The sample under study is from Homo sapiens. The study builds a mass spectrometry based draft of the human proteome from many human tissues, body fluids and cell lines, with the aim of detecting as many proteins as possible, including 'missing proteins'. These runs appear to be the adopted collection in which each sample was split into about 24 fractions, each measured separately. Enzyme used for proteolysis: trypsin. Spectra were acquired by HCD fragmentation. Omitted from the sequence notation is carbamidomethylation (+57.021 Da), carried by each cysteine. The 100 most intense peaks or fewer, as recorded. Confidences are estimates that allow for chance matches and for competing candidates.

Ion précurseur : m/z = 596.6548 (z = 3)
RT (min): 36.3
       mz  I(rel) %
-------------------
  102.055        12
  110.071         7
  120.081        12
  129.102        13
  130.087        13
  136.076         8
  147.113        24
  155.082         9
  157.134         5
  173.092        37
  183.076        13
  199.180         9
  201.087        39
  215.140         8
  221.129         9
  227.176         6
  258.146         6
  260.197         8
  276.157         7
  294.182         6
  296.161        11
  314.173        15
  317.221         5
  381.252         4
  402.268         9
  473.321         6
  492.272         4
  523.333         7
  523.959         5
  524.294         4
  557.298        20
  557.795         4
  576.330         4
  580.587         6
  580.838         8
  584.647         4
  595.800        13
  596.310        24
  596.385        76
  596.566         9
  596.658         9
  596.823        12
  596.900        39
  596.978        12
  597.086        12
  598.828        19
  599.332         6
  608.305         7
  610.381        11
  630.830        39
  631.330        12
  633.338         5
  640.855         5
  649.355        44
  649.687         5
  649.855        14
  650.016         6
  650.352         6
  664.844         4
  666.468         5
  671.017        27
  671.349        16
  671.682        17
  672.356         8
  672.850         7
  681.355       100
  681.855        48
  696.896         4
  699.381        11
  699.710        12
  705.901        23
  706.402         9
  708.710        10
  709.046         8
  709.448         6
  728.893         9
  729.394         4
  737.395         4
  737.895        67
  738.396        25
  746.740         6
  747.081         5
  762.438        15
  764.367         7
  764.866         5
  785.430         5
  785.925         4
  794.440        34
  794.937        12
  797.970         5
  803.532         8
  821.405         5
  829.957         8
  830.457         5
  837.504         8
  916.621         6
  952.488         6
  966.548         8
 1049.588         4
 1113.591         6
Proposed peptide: EALLTFM(+15.99)EQVHRGIK
Match probability: 0.99
Molecular formula: C79H130N22O23S | Precursor error: +1.4 ppm | Bond coverage: 14 of 14 | Source protein: Adipocyte enhancer-binding protein 1 (AEBP1, Q8IUX7) | Precursor neutral mass: 1786.943 Da | Order not fixed by the main ion series: none
What each peak is: a1 102.06, imm(H) 110.07, imm(F) 120.08, y1-H2O 129.10, y1-NH3 130.09, y1 147.11, a2 173.09, b2-H2O 183.08, LL-CO internal 199.18, b2 201.09, LT internal 215.14, LL internal 227.18, y2 260.20, b3-H2O 296.16, b3 314.17, y3 317.22, y4 473.32, y9++ 557.30, y9++ 13C 557.80, parent+++ 596.66, y10-CH4SO++ 598.83, y10-CH4SO++ 13C 599.33, y5 610.38, y10++ 630.83, y10++ 13C 631.33, y11-CH4SO++ 649.36, y11-CH4SO++ 13C 649.86, y11-CH4SO++ 13C2 650.35, y11++ 681.36, y11++ 13C 681.86, y12-CH4SO++ 705.90, y12-CH4SO++ 13C 706.40, y6 709.45, y12-H2O++ 728.89, y12-H2O++ 13C 729.39, y12++ 737.90, y12++ 13C 738.40, y13-CH4SO++ 762.44, y13-H2O++ 785.43, y13-H2O++ 13C 785.93, y13++ 794.44, y13++ 13C 794.94, y14++ 829.96, y14++ 13C 830.46, y7 837.50, y8 966.55, y9-CH4SO 1049.59, y9 1113.59